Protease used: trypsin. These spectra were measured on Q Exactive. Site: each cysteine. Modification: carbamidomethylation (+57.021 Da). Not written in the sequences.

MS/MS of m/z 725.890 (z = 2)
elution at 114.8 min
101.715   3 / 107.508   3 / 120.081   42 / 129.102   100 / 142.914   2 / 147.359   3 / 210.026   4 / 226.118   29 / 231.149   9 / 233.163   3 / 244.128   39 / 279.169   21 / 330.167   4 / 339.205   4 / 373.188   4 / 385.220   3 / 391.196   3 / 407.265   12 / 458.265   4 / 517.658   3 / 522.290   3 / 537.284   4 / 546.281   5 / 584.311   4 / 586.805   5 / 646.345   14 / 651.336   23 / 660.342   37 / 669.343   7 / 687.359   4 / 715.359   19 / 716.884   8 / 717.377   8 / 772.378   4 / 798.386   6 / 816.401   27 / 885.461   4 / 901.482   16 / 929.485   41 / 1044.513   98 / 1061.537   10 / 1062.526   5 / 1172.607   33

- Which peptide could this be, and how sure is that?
  1. IDRQAMTLDKFL, probability 99%

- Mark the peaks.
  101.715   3 ? / 107.508   3 ? / 120.081   42 immonium F / 129.102   100 ? / 142.914   2 ? / 147.359   3 ? / 210.026   4 ? / 226.118   29 ? / 231.149   9 ? / 233.163   3 ? / 244.128   39 internal-DK / 279.169   21 y2 / 330.167   4 internal-TLD / 339.205   4 ? / 373.188   4 ? / 385.220   3 b3 / 391.196   3 internal-DKF / 407.265   12 y3 / 458.265   4 ? / 517.658   3 ? / 522.290   3 y4 / 537.284   4 ? / 546.281   5 ? / 584.311   4 b5 / 586.805   5 b10++ / 646.345   14 ? / 651.336   23 b11-H2O++ / 660.342   37 b11++ / 669.343   7 y11++ / 687.359   4 a6 / 715.359   19 b6 / 716.884   8 p-H2O++ / 717.377   8 p-NH3++ / 772.378   4 ? / 798.386   6 b7-H2O / 816.401   27 b7 / 885.461   4 ? / 901.482   16 ? / 929.485   41 b8 / 1044.513   98 b9 / 1061.537   10 ? / 1062.526   5 ? / 1172.607   33 b10

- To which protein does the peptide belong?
  Uncharacterized protein (C4B63_21g41, A0A2V2VGP1, Trypanosoma cruzi), residues 175 to 186 (shared; other genes: 2).

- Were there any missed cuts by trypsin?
  No cut occurred after R3 and K10, so the count is 2.

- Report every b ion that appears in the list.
  b3, b5, b6, b7, b8, b9, b10 and b11.